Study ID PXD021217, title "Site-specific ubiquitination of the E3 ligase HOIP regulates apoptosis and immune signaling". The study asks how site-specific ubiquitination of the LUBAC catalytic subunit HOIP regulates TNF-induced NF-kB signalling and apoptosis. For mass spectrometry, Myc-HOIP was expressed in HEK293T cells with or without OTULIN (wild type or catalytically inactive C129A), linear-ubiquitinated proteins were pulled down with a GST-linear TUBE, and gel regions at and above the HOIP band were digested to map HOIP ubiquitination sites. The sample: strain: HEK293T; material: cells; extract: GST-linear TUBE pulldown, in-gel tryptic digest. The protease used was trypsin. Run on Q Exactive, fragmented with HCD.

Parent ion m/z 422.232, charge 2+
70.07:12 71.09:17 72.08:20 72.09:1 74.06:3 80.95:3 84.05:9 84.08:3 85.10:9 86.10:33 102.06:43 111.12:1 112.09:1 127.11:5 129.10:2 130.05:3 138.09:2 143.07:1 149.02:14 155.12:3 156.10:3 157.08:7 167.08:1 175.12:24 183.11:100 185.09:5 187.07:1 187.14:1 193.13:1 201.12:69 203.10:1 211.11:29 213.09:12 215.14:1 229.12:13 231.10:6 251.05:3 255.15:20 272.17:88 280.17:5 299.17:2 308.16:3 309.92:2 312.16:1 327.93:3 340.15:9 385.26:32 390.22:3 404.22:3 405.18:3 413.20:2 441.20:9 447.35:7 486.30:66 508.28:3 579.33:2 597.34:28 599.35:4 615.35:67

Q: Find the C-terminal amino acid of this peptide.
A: The residue is arginine (R).

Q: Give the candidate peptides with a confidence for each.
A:
#1 EVETLPR | very strong, 99%

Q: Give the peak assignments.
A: y1+ 175.12, y2+ 272.17, y3+ 385.26, y4+ 486.30, y5+ 615.35, b2+ 229.12, y2-NH3+ 255.15, y5-H2O+ 597.34, y5-H2O++ 299.17, b2-H2O+ 211.11, b3-H2O+ 340.15, b4-H2O+ 441.20, a1+ 102.06, a2+ 201.12, int TL-CO 187.14, int ET-CO 203.10, int ET-H2O 213.09, int TL 215.14, int ET 231.10, immonium P 70.07, immonium V 72.08, immonium T 74.06, immonium E-H2O 84.05, immonium L/I 86.10, immonium R-NH3 112.09

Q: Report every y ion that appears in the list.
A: y1, y2, y3, y4 and y5.

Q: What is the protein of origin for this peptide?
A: Utrophin (UTRN, P46939), residues 265 to 271.